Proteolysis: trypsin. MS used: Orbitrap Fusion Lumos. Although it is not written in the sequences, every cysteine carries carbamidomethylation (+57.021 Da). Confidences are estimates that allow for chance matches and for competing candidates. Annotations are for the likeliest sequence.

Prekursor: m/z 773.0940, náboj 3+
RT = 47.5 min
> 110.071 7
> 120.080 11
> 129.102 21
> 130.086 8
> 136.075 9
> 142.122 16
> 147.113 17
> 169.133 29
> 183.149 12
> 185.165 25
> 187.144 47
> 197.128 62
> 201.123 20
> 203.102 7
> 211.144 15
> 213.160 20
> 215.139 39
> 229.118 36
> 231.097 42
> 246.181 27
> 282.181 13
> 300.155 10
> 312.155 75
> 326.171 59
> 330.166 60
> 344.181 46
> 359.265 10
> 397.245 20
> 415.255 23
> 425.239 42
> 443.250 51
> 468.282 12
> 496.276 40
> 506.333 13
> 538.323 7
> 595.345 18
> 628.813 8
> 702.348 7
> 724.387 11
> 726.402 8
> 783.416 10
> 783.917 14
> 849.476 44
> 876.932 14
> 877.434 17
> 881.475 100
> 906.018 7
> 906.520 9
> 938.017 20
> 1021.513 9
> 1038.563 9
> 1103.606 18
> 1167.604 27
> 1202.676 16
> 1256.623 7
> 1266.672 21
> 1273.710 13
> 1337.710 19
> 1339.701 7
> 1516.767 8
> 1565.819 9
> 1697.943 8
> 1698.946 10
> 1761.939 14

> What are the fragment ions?
147.113 (y1 +K), 246.181 (y2 +V), 359.265 (y3 +I), 506.333 (y4 +F), 1038.563 (y8), 1167.604 (y9 +E), 1266.672 (y10 +V), 1337.710 (y11 +A), 1565.819 (y13 +DL), 783.416 (y13²⁺), 1761.939 (y15 +PV), 881.475 (y15²⁺), 938.017 (y16²⁺ +I), 215.139 (b2 +IT), 344.181 (b3 +E), 443.250 (b4 +V), 129.102 (y1-H2O), 130.086 (y1-NH3), 1103.606 (y9-CH4SO), 1202.676 (y10-CH4SO), 1273.710 (y11-CH4SO), 1697.943 (y15-CH4SO), 906.018 (y16-CH4SO²⁺), 197.128 (b2-H2O), 326.171 (b3-H2O), 425.239 (b4-H2O), 538.323 (b5-H2O), 849.476 (b8-H2O), 187.144 (a2), 415.255 (a4), 183.149 (internal IP-CO), 185.165 (internal VI-CO), 201.123 (internal EV-CO), 203.102 (internal TE-CO), 211.144 (internal IP), 213.160 (internal VI), 229.118 (internal EV), 231.097 (internal TE), 300.155 (internal DLA), 312.155 (internal PVD), 330.166 (internal TEV), 496.276 (internal PVDLA), 595.345 (internal PVDLAV), 120.080 (Imm-F), 783.917 (y13²⁺ iso1), 906.520 (y16-CH4SO²⁺ iso1), 1698.946 (y15-CH4SO iso1)

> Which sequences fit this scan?
ITEVIPVDLAVEQM[+15.9949]KEFIVK, probability 99%

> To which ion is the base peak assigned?
m/z 881.475 is assigned as y15²⁺, that is, the last 15 residues (PVDLAVEQMKEFIVK), charge 2+.

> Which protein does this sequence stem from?
Pyruvate:ferredoxin (Flavodoxin) oxidoreductase (nifJ, A0A2M8TLQ2), residues 570 to 589; it is shared, with other genes numbering 2.